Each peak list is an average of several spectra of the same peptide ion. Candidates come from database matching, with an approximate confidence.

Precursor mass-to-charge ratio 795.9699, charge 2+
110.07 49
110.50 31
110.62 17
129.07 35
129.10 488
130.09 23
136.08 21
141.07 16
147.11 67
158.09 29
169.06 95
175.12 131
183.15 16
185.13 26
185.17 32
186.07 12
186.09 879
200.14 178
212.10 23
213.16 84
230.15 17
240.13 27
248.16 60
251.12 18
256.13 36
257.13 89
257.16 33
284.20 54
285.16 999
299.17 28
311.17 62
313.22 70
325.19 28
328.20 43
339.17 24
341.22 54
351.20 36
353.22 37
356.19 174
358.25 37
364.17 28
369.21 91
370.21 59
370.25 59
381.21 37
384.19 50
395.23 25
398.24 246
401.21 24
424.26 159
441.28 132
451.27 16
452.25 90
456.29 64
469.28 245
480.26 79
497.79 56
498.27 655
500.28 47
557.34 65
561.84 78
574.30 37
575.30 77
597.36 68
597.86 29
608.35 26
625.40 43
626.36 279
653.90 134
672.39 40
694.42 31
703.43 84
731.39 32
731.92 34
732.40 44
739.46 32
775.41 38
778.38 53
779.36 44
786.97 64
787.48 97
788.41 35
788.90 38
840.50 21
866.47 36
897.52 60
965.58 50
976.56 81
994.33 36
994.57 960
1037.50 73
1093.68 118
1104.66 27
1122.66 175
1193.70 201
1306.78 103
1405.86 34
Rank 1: GQVLAKPGTIKPH(+15.99)TK
Est. probability: 95%
Alternative assignments: none
Modified residues: oxidation on H13
Molecular formula: C71H123N21O20
Backbone bonds with an ion: 13 of 14
Assignments:
285.16  b3
994.57  y9
186.09  b2
498.27  y4
129.10  y1-H2O
626.36  y5
398.24  b4
469.28  b5
1193.70  y11
200.14  internal-AK
1122.66  y10
653.90  y12++
441.28  a5
1093.68  b11
1306.78  y12
787.48  parent-H2O++ M+1
169.06  b2-NH3
369.21  internal-PGTI
452.25  b5-NH3
703.43  y13++
213.16  internal-VL
976.56  y9-H2O
480.26  y4-H2O
561.84  y10++
313.22  internal-LAK
147.11  y1
786.97  parent-H2O++
897.52  y8
248.16  y2
370.25  a4
497.79  y9++
341.22  internal-QVL
284.20  internal-VLA
384.19  y3-NH3
965.58  b10
110.07  immonium H
672.39  b13++
381.21  b4-NH3
256.13  internal-PGT
1405.86  y13
257.16  a3
739.46  y6
185.17  internal-VL-CO
694.42  b7
158.09  a2
1104.66  y10-H2O
608.35  y5-H2O
185.13  internal-LA
401.21  y3
130.09  y1-NH3
840.50  y7
251.12  internal-PH(+15.99)
230.15  y2-H2O
451.27  b5-H2O

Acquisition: The analysed material came from Escherichia coli. Acquired with HCD fragmentation.